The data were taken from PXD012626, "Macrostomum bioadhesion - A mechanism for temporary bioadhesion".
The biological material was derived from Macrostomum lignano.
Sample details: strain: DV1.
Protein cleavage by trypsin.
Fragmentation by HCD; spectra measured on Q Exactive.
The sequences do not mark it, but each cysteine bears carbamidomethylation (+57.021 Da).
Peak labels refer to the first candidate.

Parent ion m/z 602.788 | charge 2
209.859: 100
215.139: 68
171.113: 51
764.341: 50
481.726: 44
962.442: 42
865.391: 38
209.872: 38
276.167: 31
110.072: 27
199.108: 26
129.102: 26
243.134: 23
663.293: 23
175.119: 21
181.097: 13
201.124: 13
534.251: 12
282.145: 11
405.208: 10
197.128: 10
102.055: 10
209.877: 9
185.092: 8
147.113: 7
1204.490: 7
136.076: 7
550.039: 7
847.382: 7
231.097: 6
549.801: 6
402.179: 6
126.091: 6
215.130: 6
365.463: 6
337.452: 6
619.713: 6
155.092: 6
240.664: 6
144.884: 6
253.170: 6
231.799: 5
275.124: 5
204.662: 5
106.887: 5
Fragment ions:
Imm-E 102.055
int(PT-CO) 171.113
y1 175.119
int(PT-H2O) 181.097
int(PT) 199.108
a2 215.139
int(TE) 231.097
b2 243.134
y2 276.167
y3 405.208
y8++ 481.726
y4 534.251
y5 663.293
y6 764.341
y7-H2O 847.382
y7 865.391
y8 962.442
Likeliest peptide: LEPTTEEETR (near certain)
Matched intensity: 57%
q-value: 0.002
Residues whose order the peaks leave open: L1-E2